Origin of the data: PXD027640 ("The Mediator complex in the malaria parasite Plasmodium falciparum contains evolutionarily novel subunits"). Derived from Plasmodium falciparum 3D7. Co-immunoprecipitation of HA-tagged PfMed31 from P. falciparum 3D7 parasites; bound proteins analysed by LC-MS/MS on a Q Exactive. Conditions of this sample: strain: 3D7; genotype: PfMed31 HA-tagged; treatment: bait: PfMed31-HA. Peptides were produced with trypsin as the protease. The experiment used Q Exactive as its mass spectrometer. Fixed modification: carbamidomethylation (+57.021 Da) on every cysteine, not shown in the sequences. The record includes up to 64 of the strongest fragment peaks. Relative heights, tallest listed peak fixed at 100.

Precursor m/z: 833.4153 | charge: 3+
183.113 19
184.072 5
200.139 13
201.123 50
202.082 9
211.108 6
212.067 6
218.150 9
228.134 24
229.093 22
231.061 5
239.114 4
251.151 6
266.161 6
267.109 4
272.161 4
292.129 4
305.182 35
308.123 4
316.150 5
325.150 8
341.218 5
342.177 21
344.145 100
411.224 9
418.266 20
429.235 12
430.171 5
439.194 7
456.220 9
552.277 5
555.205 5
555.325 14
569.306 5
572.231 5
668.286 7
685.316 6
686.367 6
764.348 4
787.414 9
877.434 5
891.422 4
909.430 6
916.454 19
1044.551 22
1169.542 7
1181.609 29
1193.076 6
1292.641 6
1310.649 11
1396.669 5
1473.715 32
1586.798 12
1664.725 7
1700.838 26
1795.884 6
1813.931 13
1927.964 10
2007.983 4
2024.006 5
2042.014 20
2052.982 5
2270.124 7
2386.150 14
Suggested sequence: IDDINNLNIYEHKETMHLSAK
Probability: 0.99
Could also be: none
Mods: none
Formula: C108H172N30O36S
Monoisotopic mass: 2497.2271 Da
Intensity explained: 78%
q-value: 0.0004
Taxon: Plasmodium falciparum
Precursor neutral mass: 2497.224 Da
Peak labels: 218.150 [y2], 305.182 [y3], 418.266 [y4], 555.325 [y5], 686.367 [y6], 787.414 [y7], 916.454 [y8], 1044.551 [y9], 1181.609 [y10], 1310.649 [y11], 1473.715 [y12], 1586.798 [y13], 1700.838 [y14], 1813.931 [y15], 1927.964 [y16], 2042.014 [y17], 2270.124 [y19], 1193.076 [y20^2], 344.145 [b3], 685.316 [b6], 200.139 [y2-H2O], 1292.641 [y11-H2O], 2024.006 [y17-H2O], 211.108 [b2-H2O], 668.286 [b6-NH3], 201.123 [a2], 316.150 [a3], 228.134 [IN internal], 229.093 [NN internal], 231.061 [DD internal], 239.114 [EH-CO internal], 251.151 [HL internal], 266.161 [HK internal], 267.109 [EH internal], 272.161 [LSA internal], 341.218 [LNI internal], 342.177 [INN internal], 430.171 [YEH internal], 456.220 [NNLN internal]